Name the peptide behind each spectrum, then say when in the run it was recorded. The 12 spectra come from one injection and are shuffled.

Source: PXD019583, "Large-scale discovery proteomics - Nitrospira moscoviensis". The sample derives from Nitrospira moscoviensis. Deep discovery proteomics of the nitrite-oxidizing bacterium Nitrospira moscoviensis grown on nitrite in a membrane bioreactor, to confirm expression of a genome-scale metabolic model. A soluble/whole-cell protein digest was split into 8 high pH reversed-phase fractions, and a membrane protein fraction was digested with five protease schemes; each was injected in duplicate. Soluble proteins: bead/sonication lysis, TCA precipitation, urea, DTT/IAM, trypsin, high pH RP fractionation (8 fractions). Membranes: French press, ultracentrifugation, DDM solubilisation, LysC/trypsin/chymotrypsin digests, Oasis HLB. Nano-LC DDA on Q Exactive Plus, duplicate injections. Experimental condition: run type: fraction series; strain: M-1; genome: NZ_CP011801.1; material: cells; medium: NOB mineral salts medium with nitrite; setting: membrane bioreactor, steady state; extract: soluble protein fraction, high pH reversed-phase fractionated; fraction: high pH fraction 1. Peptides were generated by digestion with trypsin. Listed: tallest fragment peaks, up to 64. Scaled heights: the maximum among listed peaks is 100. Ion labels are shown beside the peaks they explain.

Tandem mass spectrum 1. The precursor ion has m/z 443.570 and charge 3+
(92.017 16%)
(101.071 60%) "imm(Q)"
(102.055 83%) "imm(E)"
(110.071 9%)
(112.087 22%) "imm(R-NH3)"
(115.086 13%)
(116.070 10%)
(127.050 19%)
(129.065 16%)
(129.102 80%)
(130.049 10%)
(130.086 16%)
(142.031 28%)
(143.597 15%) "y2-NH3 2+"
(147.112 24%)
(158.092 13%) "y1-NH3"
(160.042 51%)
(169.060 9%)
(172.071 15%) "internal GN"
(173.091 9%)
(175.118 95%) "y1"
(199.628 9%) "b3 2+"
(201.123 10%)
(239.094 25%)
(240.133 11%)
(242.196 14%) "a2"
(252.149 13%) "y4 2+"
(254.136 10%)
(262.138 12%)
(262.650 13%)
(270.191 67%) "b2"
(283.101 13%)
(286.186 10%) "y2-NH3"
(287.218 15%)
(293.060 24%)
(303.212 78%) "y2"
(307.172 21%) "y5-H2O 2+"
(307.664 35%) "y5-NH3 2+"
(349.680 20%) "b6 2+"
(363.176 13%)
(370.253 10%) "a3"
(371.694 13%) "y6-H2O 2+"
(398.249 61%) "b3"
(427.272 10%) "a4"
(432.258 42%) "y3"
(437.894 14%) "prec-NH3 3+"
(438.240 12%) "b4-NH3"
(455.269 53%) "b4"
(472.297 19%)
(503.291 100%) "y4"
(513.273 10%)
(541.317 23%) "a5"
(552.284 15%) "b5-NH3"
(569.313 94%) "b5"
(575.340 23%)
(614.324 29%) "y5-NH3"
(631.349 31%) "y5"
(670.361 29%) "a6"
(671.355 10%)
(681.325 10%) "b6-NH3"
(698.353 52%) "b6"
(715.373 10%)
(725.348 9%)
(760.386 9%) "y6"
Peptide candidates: {"RLQGNEQAEKR": 0.99}
Retention time: 3.5 min

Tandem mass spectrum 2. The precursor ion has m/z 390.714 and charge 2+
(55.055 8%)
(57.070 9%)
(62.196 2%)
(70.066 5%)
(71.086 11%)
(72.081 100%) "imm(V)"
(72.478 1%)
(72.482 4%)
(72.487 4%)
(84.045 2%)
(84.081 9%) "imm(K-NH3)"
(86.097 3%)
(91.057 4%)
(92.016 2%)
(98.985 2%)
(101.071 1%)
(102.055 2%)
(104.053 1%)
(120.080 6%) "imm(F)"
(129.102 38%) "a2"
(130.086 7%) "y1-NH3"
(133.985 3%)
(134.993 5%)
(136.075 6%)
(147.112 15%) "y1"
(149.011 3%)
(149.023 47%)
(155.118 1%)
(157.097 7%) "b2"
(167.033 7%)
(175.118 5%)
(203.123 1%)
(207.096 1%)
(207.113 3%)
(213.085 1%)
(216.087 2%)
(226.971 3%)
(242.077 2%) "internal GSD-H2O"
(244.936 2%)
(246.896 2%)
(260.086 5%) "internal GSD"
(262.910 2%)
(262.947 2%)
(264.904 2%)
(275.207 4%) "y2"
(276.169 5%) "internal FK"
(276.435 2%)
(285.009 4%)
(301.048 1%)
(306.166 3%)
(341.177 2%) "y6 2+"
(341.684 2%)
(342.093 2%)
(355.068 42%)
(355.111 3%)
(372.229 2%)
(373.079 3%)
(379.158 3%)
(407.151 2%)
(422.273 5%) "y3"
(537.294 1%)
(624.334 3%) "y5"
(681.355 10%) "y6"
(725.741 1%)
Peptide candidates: {"VGSDFKK": 0.98}
Retention time: 1.7 min

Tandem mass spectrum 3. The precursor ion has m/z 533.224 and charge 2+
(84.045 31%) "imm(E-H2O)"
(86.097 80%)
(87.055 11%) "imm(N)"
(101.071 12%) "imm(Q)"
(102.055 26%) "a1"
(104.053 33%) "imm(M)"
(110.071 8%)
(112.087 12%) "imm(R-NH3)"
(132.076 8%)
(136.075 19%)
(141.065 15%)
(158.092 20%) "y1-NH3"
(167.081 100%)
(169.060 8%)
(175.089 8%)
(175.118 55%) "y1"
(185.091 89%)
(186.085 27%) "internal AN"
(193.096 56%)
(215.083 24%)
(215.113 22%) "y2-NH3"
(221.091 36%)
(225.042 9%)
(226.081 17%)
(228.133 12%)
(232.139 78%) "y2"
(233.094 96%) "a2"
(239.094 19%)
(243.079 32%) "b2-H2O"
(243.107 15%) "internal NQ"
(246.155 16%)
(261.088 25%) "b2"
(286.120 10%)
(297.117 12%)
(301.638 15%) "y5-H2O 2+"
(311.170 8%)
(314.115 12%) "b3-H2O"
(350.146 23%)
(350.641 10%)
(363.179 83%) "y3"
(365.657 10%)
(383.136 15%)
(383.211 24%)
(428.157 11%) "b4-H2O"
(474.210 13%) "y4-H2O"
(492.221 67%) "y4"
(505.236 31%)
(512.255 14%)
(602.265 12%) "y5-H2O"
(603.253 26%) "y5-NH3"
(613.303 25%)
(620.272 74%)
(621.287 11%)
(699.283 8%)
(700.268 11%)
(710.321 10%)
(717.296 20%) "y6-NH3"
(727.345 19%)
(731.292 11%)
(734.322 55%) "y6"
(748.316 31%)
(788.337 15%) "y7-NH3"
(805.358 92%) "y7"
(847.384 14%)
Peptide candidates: {"EMANQEMGR": 0.99}
Retention time: 15.0 min

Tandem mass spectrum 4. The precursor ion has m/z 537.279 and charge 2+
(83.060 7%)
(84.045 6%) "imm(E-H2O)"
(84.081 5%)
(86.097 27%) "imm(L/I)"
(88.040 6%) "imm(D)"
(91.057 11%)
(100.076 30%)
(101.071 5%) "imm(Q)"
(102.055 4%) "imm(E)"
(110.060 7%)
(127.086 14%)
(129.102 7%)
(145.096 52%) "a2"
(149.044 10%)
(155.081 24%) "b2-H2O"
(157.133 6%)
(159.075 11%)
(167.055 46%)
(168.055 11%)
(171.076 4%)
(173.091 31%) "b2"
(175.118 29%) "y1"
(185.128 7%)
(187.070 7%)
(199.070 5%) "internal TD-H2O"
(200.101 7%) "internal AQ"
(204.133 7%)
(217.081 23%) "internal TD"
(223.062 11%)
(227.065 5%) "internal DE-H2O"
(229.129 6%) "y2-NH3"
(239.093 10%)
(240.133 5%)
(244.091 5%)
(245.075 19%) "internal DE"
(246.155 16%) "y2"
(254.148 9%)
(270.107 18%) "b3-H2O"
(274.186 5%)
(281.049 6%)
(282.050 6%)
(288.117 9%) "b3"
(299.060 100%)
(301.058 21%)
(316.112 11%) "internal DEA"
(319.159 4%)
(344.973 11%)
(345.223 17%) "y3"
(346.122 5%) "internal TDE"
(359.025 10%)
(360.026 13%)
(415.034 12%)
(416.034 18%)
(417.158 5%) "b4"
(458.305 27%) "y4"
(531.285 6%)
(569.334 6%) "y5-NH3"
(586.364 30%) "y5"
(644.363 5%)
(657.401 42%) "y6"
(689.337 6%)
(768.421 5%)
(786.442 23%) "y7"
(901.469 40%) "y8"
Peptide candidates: {"ATDEAQLVAR": 0.99}
Retention time: 24.4 min

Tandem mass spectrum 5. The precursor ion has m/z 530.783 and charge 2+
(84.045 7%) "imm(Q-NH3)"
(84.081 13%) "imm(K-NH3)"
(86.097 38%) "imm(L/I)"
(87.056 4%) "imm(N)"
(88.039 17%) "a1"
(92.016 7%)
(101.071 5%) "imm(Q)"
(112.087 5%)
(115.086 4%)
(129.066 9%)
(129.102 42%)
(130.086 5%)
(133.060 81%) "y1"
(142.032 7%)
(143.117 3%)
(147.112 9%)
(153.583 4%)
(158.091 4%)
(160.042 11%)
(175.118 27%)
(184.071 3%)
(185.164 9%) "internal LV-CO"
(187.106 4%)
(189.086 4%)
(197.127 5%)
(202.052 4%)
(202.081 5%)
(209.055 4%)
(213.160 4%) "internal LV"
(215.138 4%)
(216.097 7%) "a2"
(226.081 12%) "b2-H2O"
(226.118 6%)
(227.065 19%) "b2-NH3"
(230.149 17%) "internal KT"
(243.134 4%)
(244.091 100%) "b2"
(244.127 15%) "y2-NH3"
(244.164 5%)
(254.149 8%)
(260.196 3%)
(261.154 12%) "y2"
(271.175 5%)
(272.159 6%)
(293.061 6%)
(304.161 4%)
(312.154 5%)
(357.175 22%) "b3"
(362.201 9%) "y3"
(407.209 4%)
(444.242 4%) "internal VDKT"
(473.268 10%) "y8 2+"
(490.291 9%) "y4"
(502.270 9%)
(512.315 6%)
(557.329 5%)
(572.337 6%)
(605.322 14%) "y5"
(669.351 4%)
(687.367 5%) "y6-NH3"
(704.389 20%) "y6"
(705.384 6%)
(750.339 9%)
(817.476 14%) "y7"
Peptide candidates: {"DQLVDKTKN": 0.99}
Retention time: 5.7 min

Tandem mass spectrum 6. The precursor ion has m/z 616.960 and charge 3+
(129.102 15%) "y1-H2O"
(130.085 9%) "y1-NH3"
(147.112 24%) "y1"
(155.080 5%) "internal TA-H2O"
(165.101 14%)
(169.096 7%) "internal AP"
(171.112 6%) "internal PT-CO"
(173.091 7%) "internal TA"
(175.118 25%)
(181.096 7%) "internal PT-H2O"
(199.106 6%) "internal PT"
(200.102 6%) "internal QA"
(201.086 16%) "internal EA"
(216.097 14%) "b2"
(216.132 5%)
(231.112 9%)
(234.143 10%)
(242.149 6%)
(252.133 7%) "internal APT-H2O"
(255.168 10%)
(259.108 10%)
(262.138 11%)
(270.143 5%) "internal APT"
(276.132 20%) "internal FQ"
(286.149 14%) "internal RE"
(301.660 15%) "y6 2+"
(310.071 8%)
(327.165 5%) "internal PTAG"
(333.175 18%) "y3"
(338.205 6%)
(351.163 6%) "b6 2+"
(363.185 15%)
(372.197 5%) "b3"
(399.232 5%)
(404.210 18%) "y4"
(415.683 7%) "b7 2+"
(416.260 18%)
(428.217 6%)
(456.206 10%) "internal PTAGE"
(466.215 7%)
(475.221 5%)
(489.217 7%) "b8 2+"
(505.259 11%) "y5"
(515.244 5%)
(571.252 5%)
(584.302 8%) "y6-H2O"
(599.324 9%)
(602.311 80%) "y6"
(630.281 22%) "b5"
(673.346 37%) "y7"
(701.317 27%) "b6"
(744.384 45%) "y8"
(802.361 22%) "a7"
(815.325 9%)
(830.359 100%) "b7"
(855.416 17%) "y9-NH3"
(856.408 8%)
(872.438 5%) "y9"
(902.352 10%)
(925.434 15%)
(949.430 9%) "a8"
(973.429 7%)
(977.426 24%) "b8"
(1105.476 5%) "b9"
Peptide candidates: {"SQREEAEFQAAPTAGEK": 0.99}
Retention time: 27.4 min

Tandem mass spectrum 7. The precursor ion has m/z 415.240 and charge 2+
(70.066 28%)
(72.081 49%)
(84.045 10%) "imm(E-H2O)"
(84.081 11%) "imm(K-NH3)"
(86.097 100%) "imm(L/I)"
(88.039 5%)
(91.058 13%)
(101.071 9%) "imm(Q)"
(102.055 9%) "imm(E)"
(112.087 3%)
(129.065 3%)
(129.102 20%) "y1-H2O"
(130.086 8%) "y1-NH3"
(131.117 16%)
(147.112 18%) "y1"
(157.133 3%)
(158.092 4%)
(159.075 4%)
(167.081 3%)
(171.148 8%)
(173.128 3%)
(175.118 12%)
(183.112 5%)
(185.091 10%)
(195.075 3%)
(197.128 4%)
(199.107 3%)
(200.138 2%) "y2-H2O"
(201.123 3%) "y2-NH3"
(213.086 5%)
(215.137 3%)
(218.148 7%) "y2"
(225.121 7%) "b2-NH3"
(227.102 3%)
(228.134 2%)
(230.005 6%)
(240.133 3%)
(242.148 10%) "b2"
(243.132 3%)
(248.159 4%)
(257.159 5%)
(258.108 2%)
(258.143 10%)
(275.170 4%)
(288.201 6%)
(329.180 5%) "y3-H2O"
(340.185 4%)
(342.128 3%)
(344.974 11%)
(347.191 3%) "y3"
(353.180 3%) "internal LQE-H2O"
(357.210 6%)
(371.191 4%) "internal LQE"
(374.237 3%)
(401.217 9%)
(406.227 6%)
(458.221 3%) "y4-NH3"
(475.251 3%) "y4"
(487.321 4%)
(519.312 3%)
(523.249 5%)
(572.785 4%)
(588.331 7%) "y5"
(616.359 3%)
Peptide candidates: {"LQLQEAK": 0.98}
Retention time: 15.8 min

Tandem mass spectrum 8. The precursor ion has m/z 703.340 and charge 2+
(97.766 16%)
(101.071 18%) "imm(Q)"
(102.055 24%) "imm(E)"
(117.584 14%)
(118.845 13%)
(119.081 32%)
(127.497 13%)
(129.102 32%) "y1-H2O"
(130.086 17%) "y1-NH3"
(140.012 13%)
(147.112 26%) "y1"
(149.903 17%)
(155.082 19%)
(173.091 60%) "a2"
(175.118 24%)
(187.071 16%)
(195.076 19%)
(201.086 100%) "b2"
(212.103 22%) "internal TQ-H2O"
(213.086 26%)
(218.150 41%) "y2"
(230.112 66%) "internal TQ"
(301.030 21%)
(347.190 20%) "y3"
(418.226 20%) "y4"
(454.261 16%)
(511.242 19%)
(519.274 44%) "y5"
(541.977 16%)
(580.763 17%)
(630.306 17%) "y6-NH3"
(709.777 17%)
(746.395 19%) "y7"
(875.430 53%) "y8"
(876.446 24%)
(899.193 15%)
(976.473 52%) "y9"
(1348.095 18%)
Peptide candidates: {"AETQTEVQTAEAK": 0.99}
Retention time: 17.3 min

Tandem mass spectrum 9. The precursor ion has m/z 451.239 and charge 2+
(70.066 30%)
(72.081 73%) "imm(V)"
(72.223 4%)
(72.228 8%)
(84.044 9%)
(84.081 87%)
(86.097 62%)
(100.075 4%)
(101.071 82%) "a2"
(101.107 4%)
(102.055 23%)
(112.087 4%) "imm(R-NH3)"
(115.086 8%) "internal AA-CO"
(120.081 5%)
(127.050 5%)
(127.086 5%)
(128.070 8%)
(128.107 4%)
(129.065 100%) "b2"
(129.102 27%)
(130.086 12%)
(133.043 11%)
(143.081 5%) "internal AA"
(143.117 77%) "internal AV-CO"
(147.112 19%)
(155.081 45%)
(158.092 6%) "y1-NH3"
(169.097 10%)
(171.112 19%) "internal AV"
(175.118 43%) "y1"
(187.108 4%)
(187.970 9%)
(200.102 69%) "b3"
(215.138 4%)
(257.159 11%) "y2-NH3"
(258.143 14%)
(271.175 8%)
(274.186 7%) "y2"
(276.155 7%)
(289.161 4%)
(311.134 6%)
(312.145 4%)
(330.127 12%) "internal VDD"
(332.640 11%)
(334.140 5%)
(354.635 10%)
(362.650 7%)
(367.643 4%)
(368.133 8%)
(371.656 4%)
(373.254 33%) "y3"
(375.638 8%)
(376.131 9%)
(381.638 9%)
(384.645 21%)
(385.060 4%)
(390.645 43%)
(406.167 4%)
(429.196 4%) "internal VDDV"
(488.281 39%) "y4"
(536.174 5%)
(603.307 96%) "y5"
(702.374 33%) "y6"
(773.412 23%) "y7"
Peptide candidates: {"GAAVDDVVR": 0.99}
Retention time: 21.5 min

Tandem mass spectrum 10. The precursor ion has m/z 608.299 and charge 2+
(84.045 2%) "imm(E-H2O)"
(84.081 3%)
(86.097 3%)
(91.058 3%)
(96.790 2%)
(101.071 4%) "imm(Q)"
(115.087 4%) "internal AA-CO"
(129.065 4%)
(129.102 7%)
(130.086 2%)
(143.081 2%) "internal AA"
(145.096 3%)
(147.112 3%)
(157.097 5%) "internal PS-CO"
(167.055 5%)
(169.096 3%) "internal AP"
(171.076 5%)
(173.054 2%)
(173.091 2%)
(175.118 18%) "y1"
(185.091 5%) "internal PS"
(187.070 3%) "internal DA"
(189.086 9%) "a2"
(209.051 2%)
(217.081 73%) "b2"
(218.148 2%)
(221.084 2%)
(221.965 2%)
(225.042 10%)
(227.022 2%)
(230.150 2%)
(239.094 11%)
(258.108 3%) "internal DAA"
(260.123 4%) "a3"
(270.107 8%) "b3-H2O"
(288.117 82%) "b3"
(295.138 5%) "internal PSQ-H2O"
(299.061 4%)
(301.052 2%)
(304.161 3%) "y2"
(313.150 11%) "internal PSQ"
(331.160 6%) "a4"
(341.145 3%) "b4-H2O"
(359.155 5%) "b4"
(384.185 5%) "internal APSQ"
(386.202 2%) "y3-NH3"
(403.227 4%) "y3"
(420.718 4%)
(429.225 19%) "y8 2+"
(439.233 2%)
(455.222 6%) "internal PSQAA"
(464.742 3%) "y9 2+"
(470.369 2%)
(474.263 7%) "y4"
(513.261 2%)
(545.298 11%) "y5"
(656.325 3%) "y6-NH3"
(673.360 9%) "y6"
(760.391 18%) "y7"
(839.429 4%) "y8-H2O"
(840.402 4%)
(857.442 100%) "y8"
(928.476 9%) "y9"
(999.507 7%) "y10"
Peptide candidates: {"TDAAPSQAAVER": 0.99}
Retention time: 18.5 min

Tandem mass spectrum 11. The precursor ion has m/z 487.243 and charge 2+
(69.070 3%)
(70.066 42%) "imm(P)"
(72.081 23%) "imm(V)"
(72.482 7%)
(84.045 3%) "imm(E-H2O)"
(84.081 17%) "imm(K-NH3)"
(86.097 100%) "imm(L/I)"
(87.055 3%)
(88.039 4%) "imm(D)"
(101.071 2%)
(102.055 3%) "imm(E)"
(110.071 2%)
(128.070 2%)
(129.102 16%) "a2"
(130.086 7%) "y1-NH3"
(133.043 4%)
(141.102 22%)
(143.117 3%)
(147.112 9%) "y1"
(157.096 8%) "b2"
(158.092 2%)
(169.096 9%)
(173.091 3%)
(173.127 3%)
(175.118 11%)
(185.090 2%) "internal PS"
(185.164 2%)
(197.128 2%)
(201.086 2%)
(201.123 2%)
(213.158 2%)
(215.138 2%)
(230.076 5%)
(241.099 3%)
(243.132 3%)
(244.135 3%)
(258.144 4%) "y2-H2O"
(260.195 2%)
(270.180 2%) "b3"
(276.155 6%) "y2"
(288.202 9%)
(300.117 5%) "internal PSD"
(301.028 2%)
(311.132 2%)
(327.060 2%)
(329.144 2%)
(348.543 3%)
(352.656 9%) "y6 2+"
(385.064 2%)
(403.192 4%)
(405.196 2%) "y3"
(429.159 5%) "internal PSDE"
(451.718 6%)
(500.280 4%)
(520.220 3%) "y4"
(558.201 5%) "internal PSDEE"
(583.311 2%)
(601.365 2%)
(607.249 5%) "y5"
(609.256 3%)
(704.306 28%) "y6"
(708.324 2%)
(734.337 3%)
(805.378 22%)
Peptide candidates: {"VGIPSDEEK": 0.99}
Retention time: 21.5 min

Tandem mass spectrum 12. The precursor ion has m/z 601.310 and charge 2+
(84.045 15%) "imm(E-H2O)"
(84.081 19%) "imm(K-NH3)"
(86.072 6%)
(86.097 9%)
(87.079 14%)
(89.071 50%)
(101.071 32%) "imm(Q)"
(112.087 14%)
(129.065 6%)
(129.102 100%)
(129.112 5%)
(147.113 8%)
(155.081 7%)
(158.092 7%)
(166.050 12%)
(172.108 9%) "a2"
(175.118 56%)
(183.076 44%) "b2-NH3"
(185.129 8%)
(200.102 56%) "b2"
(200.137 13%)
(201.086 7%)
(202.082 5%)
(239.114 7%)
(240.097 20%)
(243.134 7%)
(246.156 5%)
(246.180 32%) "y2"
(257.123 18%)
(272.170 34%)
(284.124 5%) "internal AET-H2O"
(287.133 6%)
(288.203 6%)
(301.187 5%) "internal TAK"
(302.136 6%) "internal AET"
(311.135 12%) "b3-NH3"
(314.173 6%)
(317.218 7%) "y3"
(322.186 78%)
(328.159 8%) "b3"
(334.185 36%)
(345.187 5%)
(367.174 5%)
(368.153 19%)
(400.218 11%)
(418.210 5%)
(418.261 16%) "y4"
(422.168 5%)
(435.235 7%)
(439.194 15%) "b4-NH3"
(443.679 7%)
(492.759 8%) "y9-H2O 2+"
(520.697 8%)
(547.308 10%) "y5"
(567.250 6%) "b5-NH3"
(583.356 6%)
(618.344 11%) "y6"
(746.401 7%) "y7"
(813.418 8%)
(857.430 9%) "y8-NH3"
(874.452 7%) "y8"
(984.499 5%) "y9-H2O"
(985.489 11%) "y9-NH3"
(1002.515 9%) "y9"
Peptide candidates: {"AQQQQAETAKV": 0.99}
Retention time: 10.5 min